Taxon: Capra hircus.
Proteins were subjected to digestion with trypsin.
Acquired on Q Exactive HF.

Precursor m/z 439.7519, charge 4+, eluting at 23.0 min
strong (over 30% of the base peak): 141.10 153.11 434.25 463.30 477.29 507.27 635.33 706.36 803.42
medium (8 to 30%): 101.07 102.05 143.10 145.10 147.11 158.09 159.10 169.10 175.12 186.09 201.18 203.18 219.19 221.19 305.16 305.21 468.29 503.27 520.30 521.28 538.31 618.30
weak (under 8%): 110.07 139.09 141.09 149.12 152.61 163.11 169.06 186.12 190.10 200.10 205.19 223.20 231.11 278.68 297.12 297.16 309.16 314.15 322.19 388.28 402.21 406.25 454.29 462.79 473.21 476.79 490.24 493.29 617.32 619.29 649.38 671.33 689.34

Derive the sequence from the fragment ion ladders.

Precursor (4+) at m/z 439.7519: neutral mass 1754.978 Da.

Reading from the C-terminal end, the y series starts at water plus a proton (19.018):
y1 175.12: +156.10 = R
y2 322.19: +147.07 = F
y4 507.27: +185.08 = a mass that would fit A + N, or G + Q
y5 635.33: +128.06 = Q
y6 706.36: +71.03 = A
y7 803.42: +97.06 = P
From the end of the y ladder to the whole peptide (MH+): 952.57 = a gap (residues unknown)

With a proton (1.007) as the starting point, the b ladder from the N-terminus reads:
b1 434.25: +433.24 = E with the terminal +304.21
b2 521.28: +87.03 = S

b 521.28 plus y 803.42 differs from the neutral mass plus two protons by 432.29 = K(+304.21)

Result: [iTRAQ8plex]-ESK[iTRAQ8plex]PAQ{185.08}FR, incomplete where a mass is shown.

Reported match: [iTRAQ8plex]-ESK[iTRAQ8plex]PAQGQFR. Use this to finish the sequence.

Gap 185.08 -> GQ (185.080)
Peptide mass: 1754.989 Da (calculated).

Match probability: 99%
Fragment assignments:
101.07  imm. Q
102.05  imm. E
141.10  internal-PA-CO
158.09  y_1-NH3+
169.10  internal-PA
175.12  y_1+
186.09  internal-QG
200.10  internal-AQ
297.16  internal-PAQ
305.16  y_2-NH3+
314.15  internal-QGQ
322.19  y_2+
402.21  y_7++
434.25  b_1+
468.29  b_3-H2O++
477.29  b_3++
490.24  y_4-NH3+
493.29  a_2+
507.27  y_4+
521.28  b_2+
618.30  y_5-NH3+
635.33  y_5+
689.34  y_6-NH3+
706.36  y_6+
803.42  y_7+